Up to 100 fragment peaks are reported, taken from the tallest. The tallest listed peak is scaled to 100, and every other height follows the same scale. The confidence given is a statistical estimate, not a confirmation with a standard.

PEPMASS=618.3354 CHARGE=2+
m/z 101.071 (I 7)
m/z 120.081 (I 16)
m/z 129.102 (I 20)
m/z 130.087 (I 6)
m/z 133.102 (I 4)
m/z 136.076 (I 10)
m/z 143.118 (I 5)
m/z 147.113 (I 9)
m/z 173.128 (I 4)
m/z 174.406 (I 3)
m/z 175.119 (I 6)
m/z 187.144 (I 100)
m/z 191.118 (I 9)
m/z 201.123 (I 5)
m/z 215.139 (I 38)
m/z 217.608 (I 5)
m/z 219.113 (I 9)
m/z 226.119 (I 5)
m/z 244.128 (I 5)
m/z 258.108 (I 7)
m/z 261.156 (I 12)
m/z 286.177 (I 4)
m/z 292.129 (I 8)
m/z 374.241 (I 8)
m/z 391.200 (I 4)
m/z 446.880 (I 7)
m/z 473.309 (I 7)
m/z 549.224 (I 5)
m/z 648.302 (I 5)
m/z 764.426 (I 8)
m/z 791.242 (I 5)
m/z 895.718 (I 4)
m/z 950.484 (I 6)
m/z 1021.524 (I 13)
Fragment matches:
m/z 101.071: immonium Q
m/z 129.102: y1-18
m/z 130.087: y1-17
m/z 136.076: immonium Y
m/z 147.113: y1
m/z 187.144: a2
m/z 215.139: b2
m/z 244.128: y2-17
m/z 258.108: internal AGE
m/z 261.156: y2
m/z 286.177: b3
m/z 292.129: internal YQ
m/z 374.241: y3
m/z 391.200: internal YQV
m/z 473.309: y4
m/z 764.426: y6
m/z 950.484: y8
m/z 1021.524: y9
First choice: TLAGEYQVINK
Estimated confidence: very high
Close rivals: -
Elemental formula: C55H90N14O18; Monoisotopic mass: 1234.6558 Da; Error: +0.4 ppm; Matched intensity: 74%; Bonds covered: 7 of 10; From protein: Ribonucleoside-diphosphate reductase (H312_00413, A0A059F5B9); Location: 641-651; Organism: Anncaliia algerae

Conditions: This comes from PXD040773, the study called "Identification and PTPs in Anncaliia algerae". Sample origin: Anncaliia algerae. Sample conditions: material: purified polar tubes from germinated spores; extract: total extract: 2.5% SDS with 100 mM DTT. Peptides were produced with trypsin as the protease. For these measurements the instrument was Q Exactive HF and fragmentation was done by HCD.